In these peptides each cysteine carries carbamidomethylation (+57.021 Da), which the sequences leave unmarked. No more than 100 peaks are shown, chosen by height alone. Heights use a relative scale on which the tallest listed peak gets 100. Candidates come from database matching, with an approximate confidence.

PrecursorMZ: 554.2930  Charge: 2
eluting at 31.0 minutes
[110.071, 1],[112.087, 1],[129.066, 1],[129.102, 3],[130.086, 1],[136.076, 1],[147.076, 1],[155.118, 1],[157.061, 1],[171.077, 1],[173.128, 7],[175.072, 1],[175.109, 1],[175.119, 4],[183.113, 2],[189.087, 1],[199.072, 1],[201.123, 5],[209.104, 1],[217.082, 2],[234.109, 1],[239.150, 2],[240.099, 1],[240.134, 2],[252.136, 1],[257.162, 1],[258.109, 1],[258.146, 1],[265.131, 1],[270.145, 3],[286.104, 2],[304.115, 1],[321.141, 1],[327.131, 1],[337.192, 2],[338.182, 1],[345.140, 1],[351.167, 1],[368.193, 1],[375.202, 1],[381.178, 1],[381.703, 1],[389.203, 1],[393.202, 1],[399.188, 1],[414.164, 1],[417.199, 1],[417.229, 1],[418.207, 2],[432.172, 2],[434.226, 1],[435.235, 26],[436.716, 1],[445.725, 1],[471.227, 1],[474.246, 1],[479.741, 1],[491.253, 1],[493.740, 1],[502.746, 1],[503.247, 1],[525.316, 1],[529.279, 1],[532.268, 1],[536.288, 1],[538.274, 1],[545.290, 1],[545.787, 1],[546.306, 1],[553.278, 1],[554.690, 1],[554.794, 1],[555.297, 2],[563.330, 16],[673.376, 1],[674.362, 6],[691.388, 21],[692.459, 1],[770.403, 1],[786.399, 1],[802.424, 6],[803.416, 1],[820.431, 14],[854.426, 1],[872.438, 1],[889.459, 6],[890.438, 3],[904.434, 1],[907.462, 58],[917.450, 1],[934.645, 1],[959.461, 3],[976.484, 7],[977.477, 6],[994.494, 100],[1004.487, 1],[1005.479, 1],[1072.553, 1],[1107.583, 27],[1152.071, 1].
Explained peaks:
| m/z | ion |
|---|---|
| 175.119 | y1 |
| 338.182 | y2 |
| 435.235 | y3 |
| 563.330 | y4 |
| 691.388 | y5 |
| 820.431 | y6 |
| 907.462 | y7 |
| 994.494 | y8 |
| 201.123 | b2 |
| 417.199 | b4 |
| 770.403 | b7 |
| 418.207 | y3-NH3 |
| 546.306 | y4-NH3 |
| 674.362 | y5-NH3 |
| 802.424 | y6-H2O |
| 889.459 | y7-H2O |
| 890.438 | y7-NH3 |
| 445.725 | y7-NH3 2+ |
| 976.484 | y8-H2O |
| 183.113 | b2-H2O |
| 270.145 | b3-H2O |
| 399.188 | b4-H2O |
| 173.128 | a2 |
| 389.203 | a4 |
| 545.290 | prec-H2O 2+ |
| 1107.583 | prec |
| 147.076 | internal SS-CO |
| 157.061 | internal SS-H2O |
| 175.072 | internal SS |
| 189.087 | internal SE-CO |
| 199.072 | internal SE-H2O |
| 217.082 | internal SE |
| 240.099 | internal EQ-H2O |
| 257.162 | internal QK |
| 258.109 | internal EQ |
| 286.104 | internal SSE-H2O |
| 304.115 | internal SSE |
| 327.131 | internal SEQ-H2O |
| 345.140 | internal SEQ |
| 432.172 | internal SSEQ |
| 112.087 | Imm-R-NH3 |
| 136.076 | Imm-Y |
Assignment: ISSEQKPYR
Estimated confidence: 0.99
PTMs: none
Formula: C48H78N14O16
Monoisotopic mass: 1106.5720 Da
Precursor error: -0.5 ppm
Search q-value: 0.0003
Precursor neutral mass: 1106.571 Da
Order taken from the database: none

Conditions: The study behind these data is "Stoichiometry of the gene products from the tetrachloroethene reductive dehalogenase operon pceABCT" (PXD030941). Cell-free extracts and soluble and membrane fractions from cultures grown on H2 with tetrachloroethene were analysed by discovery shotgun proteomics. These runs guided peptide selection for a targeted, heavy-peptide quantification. The digest was prepared with trypsin. Data acquired on Orbitrap Exploris 480.